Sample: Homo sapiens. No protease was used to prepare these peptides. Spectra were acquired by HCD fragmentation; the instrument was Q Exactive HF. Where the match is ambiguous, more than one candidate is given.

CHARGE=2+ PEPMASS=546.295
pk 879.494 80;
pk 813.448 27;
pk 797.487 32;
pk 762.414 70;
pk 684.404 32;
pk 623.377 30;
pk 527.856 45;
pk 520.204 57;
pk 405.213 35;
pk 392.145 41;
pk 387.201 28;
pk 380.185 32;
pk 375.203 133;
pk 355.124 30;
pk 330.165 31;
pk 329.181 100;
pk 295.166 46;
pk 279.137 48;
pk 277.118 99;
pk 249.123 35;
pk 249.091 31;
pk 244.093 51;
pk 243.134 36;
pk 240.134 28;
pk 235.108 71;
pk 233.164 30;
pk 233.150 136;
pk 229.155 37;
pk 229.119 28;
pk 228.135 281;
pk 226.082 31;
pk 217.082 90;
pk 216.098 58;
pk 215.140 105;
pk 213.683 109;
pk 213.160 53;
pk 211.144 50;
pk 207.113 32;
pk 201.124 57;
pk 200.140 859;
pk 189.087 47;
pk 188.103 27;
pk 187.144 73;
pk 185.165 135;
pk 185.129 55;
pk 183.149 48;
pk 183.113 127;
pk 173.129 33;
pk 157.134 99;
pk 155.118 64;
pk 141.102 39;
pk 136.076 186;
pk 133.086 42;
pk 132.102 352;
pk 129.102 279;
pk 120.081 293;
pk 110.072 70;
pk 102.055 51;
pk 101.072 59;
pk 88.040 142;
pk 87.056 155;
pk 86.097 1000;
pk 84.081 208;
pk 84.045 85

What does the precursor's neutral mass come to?
In daltons, 1090.575, from (m/z − 1.00728) × 2.

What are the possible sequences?
KEFPPLTM[Oxidation]L - 95%

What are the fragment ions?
[(84.045, "E-H2O immonium"), (84.081, "K-NH3 immonium"), (86.097, "L/I immonium"), (102.055, "E immonium"), (120.081, "F immonium"), (132.102, "y1"), (215.140, "y2-CH4SO"), (240.134, "b2-H2O"), (279.137, "y2"), (380.185, "y3"), (387.201, "b3-H2O"), (405.213, "b3"), (623.377, "y6-CH4SO"), (813.448, "b7")]